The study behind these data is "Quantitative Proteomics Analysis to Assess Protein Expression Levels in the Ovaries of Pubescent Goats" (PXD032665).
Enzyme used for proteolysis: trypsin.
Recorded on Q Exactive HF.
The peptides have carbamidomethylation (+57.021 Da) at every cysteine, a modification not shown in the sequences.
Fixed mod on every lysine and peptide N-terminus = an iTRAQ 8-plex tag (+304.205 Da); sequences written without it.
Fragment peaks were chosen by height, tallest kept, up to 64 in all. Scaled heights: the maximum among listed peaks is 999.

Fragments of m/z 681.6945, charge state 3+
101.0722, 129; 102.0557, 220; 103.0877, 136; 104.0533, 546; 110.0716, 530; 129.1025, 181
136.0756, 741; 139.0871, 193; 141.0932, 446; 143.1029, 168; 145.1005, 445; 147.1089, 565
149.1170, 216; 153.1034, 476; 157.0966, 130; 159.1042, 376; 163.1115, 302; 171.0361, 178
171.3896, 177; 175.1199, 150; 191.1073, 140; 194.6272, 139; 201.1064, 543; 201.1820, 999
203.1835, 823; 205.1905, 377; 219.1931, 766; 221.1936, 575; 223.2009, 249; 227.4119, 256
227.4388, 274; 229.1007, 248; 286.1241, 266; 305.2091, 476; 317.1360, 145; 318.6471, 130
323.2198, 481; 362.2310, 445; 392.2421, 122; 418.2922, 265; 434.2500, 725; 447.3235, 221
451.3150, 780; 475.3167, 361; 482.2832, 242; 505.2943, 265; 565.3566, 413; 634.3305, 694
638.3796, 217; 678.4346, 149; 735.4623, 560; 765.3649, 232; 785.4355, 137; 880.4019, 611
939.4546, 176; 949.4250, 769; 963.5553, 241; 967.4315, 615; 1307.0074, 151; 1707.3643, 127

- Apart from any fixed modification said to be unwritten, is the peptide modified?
  None to report.

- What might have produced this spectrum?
  EAEMDSIPMGLNK
Chance of being right: 0.99

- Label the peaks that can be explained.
  451.32 y1 | 949.43 b6-H2O | 434.25 b1 | 634.33 b3 | 967.43 b6 | 880.40 b5 | 735.46 y4 | 104.05 imm M | 305.21 intact tag | 565.36 y2 | 505.29 b2 | 482.28 y6^2 | 963.56 y6 | 765.36 b4 | 102.06 imm E | 678.43 y3